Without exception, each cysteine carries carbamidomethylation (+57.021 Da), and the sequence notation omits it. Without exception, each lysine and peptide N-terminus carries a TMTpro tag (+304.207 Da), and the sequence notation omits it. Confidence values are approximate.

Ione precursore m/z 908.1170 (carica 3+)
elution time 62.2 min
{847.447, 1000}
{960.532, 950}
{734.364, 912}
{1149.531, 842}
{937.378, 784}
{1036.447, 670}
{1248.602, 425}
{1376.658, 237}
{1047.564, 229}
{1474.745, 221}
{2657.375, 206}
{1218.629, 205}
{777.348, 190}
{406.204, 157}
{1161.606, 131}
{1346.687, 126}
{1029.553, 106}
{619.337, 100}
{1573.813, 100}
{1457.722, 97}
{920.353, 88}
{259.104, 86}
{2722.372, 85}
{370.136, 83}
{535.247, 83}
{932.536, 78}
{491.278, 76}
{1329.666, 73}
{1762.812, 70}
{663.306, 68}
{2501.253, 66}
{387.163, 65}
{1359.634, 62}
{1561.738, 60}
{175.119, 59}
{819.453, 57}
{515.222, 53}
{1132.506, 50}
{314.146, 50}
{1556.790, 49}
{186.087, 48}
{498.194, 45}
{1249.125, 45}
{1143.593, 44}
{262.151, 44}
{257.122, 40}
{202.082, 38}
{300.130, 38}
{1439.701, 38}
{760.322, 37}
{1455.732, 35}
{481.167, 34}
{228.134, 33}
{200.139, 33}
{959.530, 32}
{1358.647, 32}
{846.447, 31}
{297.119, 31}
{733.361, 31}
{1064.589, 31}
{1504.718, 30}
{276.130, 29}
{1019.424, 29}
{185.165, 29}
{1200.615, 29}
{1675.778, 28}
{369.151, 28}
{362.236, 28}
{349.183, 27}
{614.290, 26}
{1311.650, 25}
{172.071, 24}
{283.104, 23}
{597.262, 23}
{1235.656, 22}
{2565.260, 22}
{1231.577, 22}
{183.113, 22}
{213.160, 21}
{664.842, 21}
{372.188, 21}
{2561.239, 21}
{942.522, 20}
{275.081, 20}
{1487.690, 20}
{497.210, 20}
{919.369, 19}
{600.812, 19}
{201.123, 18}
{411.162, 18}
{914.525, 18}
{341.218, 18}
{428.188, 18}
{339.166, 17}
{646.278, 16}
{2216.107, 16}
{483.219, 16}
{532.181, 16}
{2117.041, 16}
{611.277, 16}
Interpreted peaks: y1 +R (175.119), y2 +S (262.151), y3 +S (349.183), y4 +G (406.204), y5 +E (535.247), y6 +Q (663.306), y7 +N (777.348), y8 +C (937.378), y9 +V (1036.447), y10 +L (1149.531), y11 +V (1248.602), y12 +Q (1376.658), y13 +Q (1504.718), y14 +G (1561.738), y15 +N (1675.778), y16 +S (1762.812), b1 +G (362.236), b2 +E (491.278), b3 +Q (619.337), b4 +D (734.364), b5 +L (847.447), b6 +I (960.532), b7 +S (1047.564), b8 +N (1161.606), b9 +G (1218.629), b10 +Q (1346.687), b11 +Q (1474.745), b12 +V (1573.813), y6-17 (646.278), y7-17 (760.322), y8-18 (919.369), y8-17 (920.353), y9-17 (1019.424), y10-17 (1132.506), y11-17 (1231.577), y12-18 (1358.647), y12-17 (1359.634), y13-17 (1487.690), b6-18 (942.522), b7-18 (1029.553), b8-18 (1143.593), b9-18 (1200.615), b10-17 (1329.666), b11-17 (1457.722), b12-17 (1556.790), a5 (819.453), a6 (932.536), int(NG) (172.071), int(IS-18) (183.113), int(VL-28) (185.165), int(GQ) (186.087), int(QV-28) (200.139), int(IS) (201.123), int(SN) (202.082), int(VL) (213.160), int(QV) (228.134), int(QQ) (257.122), int(SNG) (259.104), int(CN) (275.081), int(NGQ) (300.130), int(GQQ) (314.146), int(QVL) (341.218), int(ISNG) (372.188), int(SNGQ) (387.163), int(NGQQ) (428.188), int(CNQE) (532.181)
Candidate: GEQDLISNGQQVLVCNQEGSSR
Match probability: 99%
Molecular formula: C104[13C]7H185N33[15N]2O42S | Theoretical neutral mass: 2721.3313 Da | Mass error: -0.8 ppm | Matched intensity: 88% | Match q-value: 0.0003 | Observed mass: 2721.329 Da | Stretches of unproven order: none

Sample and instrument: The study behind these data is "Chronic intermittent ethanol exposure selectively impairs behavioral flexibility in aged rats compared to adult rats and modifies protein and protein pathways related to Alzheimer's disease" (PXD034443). The sample comes from Rattus norvegicus. Sample conditions: material: hippocampus; time: aged (70 weeks old at start); tmt mix: ethanol gavage and water gavage rats; fraction: 15. Protein cleavage by trypsin. Data were collected on Q Exactive HF.